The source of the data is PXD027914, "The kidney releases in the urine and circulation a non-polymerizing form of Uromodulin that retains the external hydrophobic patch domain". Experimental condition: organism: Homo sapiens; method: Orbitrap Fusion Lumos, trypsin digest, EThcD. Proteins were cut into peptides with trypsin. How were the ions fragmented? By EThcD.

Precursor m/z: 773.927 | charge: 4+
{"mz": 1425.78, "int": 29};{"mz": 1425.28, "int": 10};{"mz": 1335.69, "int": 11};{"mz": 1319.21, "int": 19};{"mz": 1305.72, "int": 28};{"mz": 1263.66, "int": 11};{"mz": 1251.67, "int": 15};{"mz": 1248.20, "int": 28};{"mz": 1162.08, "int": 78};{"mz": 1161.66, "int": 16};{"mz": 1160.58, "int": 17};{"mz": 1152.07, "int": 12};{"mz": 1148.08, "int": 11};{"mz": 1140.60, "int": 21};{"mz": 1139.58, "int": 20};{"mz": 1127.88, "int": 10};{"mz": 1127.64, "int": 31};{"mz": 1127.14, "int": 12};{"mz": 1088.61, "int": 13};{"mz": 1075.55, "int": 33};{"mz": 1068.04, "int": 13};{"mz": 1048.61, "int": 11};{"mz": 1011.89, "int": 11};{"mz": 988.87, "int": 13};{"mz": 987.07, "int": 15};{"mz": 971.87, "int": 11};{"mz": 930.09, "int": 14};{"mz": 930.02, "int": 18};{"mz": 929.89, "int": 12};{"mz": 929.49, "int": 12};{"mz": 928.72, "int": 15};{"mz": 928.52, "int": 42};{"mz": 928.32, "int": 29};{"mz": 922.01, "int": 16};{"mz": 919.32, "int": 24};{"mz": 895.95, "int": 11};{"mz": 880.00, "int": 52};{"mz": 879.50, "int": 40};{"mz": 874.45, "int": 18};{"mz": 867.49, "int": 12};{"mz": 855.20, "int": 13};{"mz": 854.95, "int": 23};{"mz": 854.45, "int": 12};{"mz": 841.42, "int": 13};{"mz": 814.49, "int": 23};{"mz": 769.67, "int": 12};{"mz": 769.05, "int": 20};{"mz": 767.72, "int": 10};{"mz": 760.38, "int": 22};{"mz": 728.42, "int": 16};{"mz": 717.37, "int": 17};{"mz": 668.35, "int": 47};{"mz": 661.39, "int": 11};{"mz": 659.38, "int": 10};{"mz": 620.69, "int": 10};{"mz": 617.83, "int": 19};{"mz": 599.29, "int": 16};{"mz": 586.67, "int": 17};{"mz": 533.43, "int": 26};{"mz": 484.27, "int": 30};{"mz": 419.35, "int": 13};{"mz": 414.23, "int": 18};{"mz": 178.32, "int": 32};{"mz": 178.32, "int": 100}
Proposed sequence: YFRDEISPIITPIGLDPTHPFPLLVNK
Assignment confidence: 90%
Mods: none
Explained intensity: 40%
Bond coverage: 10 of 26
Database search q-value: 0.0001
Neutral mass: 3091.679 Da
Order not shown by the fragments: F2-R3, E5-I6, S7-I10, P12-T18, H19-P20, F21-L23, L24-V25, N26-K27
What each peak is: 484.27 (c3), 586.67 (y16(3+)), 599.29 (c4), 617.83 (b10(2+)), 668.35 (b11(2+)), 769.67 (prec-NH3(4+)), 814.49 (z7), 841.42 (c6), 879.50 (y16(2+)), 880.00 (y16(2+) iso1), 922.01 (z17(2+)), 930.02 (y17(2+)), 971.87 (z26(3+)), 1048.61 (z9), 1127.14 (z21(2+)), 1127.64 (z21(2+) iso1), 1140.60 (c20(2+)), 1248.20 (z23(2+)), 1251.67 (c10), 1305.72 (z24(2+)), 1319.21 (c23(2+)), 1335.69 (b11), 1425.28 (c25(2+)), 1425.78 (c25(2+) iso1)